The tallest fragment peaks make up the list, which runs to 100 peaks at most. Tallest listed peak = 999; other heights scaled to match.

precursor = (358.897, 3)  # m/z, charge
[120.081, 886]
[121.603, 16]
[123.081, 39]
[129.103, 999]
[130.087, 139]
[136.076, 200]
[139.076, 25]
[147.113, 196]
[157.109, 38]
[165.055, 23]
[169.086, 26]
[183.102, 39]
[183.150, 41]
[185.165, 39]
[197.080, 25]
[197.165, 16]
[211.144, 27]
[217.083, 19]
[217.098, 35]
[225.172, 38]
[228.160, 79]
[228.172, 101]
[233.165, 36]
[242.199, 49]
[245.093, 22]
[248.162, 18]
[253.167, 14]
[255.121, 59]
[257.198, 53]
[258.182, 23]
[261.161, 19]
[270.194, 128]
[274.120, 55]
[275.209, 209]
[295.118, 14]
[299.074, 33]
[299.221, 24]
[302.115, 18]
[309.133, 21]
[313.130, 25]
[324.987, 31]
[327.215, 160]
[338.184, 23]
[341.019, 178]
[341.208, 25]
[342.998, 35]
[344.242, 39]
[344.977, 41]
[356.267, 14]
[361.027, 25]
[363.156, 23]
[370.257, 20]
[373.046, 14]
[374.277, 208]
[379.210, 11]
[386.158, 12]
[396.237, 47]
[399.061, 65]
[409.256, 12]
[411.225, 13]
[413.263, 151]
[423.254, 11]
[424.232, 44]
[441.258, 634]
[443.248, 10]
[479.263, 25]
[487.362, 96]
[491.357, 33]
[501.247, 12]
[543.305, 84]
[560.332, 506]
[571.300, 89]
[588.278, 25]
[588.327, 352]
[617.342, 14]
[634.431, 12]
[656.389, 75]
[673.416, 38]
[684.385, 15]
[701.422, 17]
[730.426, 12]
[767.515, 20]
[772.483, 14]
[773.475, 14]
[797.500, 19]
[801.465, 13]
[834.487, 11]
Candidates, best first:
1) RIGNFIVKK (confidence 99%)
Modified residues: none | Molecular formula: C50H87N15O11 | Matched intensity: 72% | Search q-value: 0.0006 | From protein: Sorbitol dehydrogenase (SORD, Q00796) | Protein positions: 56-64
Annotated peaks:
F immonium: 120.08
y1-18: 129.10
y1-17: 130.09
y1: 147.11
int(VK): 228.17
int(FI-28): 233.17
a2: 242.20
b2-17: 253.17
y2-18: 257.20
y2-17: 258.18
int(FI): 261.16
b2: 270.19
y2: 275.21
a3: 299.22
b3: 327.22
y3-18: 356.27
y3: 374.28
a4: 413.26
b4-17: 424.23
b4: 441.26
y4: 487.36
a5: 560.33
b5-17: 571.30
b5: 588.33
y5: 634.43
b6-17: 684.39

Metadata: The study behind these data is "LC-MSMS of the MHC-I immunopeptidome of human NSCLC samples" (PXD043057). The sample originates from Homo sapiens. Sample conditions: material: lung tumor tissue; clinical group: non-small cell lung carcinoma; extract: MHC class I immunoprecipitation (W6/32), eluted peptides. Note that the peptides were measured with no protease digestion. MS used: orbitrap.